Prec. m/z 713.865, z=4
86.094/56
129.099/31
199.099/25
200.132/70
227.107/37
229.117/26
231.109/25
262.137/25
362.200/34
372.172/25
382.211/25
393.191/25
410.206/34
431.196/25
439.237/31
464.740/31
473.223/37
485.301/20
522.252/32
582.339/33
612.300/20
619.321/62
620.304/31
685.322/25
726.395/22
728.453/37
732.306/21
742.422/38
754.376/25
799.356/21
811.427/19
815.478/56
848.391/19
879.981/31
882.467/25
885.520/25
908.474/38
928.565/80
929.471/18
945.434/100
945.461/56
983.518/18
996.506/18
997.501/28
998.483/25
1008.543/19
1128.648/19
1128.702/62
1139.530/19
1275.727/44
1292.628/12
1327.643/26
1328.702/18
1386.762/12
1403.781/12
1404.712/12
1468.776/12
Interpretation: NIQVDEANLLTWQGLIVPDNPPYDK
Certainty: 0.60
Annotation: 262.137: y2+ +DK | 522.252: y4+ +PY | 848.391: y7+ +DNP | 945.434: y8+ +P | 473.223: y8++ | 997.501: b9+ | 86.094: immonium L/I

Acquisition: Organism of origin: Homo sapiens. Proteins were subjected to digestion with trypsin. The instrument was TripleTOF 5600.